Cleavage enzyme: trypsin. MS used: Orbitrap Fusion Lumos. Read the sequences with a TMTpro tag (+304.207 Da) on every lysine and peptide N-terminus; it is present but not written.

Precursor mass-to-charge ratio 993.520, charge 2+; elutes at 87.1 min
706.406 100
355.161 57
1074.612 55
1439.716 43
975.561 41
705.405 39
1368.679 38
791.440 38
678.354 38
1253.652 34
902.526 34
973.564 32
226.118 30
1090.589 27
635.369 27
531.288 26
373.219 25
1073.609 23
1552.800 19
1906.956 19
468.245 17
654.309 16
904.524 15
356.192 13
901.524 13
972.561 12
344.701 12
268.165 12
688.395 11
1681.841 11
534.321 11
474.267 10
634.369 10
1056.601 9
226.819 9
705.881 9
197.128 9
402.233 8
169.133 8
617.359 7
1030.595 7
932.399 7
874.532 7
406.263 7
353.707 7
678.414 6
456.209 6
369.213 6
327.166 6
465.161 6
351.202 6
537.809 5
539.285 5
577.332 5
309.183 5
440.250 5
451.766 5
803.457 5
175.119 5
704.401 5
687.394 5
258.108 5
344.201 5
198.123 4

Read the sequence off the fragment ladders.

The precursor m/z of 993.520 at charge 2+ translates to a neutral mass of 1985.025 Da.

In the y series, reading runs from the C-terminus and begins at water plus a proton (19.018):
y1 175.119: +156.101 = R
y3 373.219: +198.100 = a gap, perhaps P + T
y4 474.267: +101.048 = T
y5 531.288: +57.021 = G
y6 678.354: +147.066 = F
y7 791.440: +113.086 = L/I
y8 904.524: +113.084 = L/I
y9 975.561: +71.037 = A
y10 1090.589: +115.028 = D
y11 1253.652: +163.063 = Y
y12 1368.679: +115.027 = D
y13 1439.716: +71.037 = A
y14 1552.800: +113.084 = L/I
From the last y ion to the intact peptide (MH+): 433.23 = E with the terminal +304.21

The steps fix ELADYDALLFGT{198.100}R, where a mass stands for residues that they leave open. Mass does not tell L from I, so L stands for either.

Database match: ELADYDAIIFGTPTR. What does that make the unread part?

- PT: calculated 198.100, observed 198.100
Total: 1985.043 Da calculated, 1985.025 Da from the precursor.

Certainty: highly likely
Matched peaks: [(175.12, "y_1"), (356.19, "y_3-NH3"), (373.22, "y_3"), (406.26, "a_1"), (465.16, "internal-ADYD"), (474.27, "y_4"), (531.29, "y_5"), (678.35, "y_6"), (791.44, "y_7"), (904.52, "y_8"), (975.56, "y_9"), (1090.59, "y_10"), (1253.65, "y_11"), (1368.68, "y_12"), (1439.72, "y_13"), (1552.80, "y_14")]